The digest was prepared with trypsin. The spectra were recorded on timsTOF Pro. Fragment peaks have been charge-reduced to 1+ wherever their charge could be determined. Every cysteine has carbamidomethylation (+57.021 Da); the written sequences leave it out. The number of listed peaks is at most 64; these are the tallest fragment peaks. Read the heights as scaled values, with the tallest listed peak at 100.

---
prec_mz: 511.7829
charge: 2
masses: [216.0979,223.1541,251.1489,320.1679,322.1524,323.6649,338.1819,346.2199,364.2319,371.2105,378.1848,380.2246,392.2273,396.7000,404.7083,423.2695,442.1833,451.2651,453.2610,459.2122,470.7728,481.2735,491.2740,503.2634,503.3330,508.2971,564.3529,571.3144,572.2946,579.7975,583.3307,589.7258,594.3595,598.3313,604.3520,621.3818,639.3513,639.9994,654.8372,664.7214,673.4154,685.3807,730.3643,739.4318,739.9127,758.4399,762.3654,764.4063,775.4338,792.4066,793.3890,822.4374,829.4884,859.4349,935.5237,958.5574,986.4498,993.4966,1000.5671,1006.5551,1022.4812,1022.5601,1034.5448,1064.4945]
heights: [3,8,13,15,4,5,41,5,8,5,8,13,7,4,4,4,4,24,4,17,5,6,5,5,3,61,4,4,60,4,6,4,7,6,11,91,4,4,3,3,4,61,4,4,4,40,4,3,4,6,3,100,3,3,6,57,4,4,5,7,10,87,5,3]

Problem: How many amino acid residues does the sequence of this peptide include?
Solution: Length: 8 residues.

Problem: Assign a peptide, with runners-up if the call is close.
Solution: {"SIHLIHM[+15.9949]R": "99%"}

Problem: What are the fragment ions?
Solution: 320.1679: b3-H2O | 322.1524: y2 | 338.1819: b3 | 364.2319: int IHL | 423.2695: a4 | 442.1833: y3-NH3 | 451.2651: b4 | 459.2122: y3 | 503.2634: prec-NH3^2 | 508.2971: y4-CH4SO | 564.3529: b5 | 572.2946: y4 | 621.3818: y5-CH4SO | 685.3807: y5 | 758.4399: y6-CH4SO | 822.4374: y6 | 935.5237: y7 | 1022.5601: prec

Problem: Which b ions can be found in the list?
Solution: b3, b4 and b5.

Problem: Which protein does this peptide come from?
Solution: HIG1 domain family member 1A, mitochondrial (Higd1a, Q9JLR9), residues 57 to 64.

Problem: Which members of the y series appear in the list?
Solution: y2, y3, y4, y5, y6 and y7.

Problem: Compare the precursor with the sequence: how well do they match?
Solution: The calculated value is m/z 511.7818, and the resulting error is +2.1 ppm.